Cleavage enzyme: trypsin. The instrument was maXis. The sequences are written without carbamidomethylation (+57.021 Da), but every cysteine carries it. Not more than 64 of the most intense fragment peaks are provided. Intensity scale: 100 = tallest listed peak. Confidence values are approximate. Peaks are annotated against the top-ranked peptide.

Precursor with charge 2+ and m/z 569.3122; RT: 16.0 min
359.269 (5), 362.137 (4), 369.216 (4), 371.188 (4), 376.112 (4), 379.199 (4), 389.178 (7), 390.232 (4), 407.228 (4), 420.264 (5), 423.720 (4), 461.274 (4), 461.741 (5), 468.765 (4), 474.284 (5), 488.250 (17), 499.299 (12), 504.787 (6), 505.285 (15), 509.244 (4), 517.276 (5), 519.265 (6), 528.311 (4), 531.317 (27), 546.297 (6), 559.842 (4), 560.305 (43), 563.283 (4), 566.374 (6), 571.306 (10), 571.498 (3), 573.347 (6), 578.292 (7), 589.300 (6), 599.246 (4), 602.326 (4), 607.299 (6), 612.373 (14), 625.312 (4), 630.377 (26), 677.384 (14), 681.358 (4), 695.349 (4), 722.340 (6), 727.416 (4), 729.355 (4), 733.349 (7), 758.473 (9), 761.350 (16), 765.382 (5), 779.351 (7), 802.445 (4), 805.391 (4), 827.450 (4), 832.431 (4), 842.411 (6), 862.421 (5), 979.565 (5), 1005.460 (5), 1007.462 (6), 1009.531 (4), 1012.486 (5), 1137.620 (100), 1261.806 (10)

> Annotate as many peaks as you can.
359.27 y3, 474.28 y4, 531.32 y5, 630.38 y6, 758.47 y7, 461.27 y8²⁺, 504.79 y9²⁺, 607.30 b5, 779.35 b7, 612.37 y6-H2O, 362.14 b3-H2O, 589.30 b5-H2O, 761.35 b7-H2O, 560.31 prec-H2O²⁺, 371.19 VGDV internal

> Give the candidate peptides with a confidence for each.
ESYKVGDVLK (99%)

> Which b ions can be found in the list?
b5 and b7.

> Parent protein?
Complement factor H-related protein 5 (CFHR5, Q9BXR6), residues 163 to 172.